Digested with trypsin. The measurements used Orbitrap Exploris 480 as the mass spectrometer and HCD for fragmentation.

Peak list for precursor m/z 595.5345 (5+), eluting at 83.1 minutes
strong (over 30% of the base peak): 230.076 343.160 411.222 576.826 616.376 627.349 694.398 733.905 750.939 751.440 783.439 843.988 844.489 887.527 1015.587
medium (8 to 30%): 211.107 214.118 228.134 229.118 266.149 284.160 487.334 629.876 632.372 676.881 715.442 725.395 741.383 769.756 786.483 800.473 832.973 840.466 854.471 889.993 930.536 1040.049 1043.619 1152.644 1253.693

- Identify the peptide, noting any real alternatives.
  1. INDIIVKVNDANVVNVTHQTAVEALKR [almost certain, 99%]

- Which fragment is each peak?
  487.334 = y4, 616.376 = y5, 715.442 = y6, 786.483 = y7, 887.527 = y8, 1015.587 = y9, 1152.644 = y10, 576.826 = y10^2, 1253.693 = y11, 627.349 = y11^2, 676.881 = y12^2, 733.905 = y13^2, 783.439 = y14^2, 832.973 = y15^2, 889.993 = y16^2, 1040.049 = y19^2, 228.134 = b2, 343.160 = b3, 725.395 = y13-17^2, 211.107 = b2-17, 214.118 = internal VN, 229.118 = internal DI, 230.076 = internal ND

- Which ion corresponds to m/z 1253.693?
  m/z 1253.693 corresponds to y11, i.e. the last 11 residues (THQTAVEALKR), charge 1+.

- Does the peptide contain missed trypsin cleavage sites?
  After K7 and K26; 2 in total.

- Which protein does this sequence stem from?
  Discs large (Dlg, A0A8E6P5C4, Doryteuthis pealeii), residues 241 to 267.

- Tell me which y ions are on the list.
  y4, y5, y6, y7, y8, y9, y10, y11, y12, y13, y14, y15, y16 and y19.